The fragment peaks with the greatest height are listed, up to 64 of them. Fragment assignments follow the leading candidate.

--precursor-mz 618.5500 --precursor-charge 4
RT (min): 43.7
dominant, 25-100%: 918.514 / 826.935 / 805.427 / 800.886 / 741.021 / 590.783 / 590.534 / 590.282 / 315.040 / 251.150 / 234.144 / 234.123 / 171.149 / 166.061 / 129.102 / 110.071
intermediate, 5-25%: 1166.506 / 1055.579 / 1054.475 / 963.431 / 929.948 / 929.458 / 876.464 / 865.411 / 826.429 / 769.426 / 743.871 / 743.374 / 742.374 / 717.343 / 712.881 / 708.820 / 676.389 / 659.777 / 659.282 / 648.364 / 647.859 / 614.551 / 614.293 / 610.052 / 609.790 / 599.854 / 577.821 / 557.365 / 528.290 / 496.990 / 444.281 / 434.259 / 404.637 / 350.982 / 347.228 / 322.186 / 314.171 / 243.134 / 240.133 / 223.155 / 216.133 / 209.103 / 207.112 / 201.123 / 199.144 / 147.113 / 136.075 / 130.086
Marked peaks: y1 +K (147.113); y2 +S (234.144); y3 +L (347.228); y4 +S (434.259); y6 +EL (676.389); y7 +E (805.427); y8 +L (918.514); y9 +H (1055.579); y9++ (528.290); y10++ +V (577.821); y13++ +SDE (743.374); y14++ +D (800.886); y15++ +E (865.411); y16++ +K (929.458); y18+++ +YE (717.343); y19+++ +A (741.021); y20++++ +H (590.282); b2 +LH (251.150); b3 +A (322.186); b5 +YE (614.293); b11++ (659.282); b12++ +V (708.820); y1-H2O (129.102); y1-NH3 (130.086); y2-H2O (216.133); b4-H2O++ (234.123); b18-NH3++ (1054.475); a2 (223.155); internal LS (201.123); internal HA (209.103); internal LE (243.134); immonium H (110.071); immonium Y (136.075); y20++++ iso1 (590.534); y20++++ iso2 (590.783); b11++ iso1 (659.777); y13++ iso1 (743.871)
Match: LHAYEKEDSDEVHLEELSLSK (prob. 90%)
Elemental formula: C107H167N27O40 | Error: -6.3 ppm | Bonds covered: 16 of 20 | From protein: Lymphocyte-specific protein 1 (LSP1, P33241) | Protein's organism: Homo sapiens | Neutral mass: 2470.171 Da

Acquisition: The sample material stems from Homo sapiens. The data were collected using HCD fragmentation.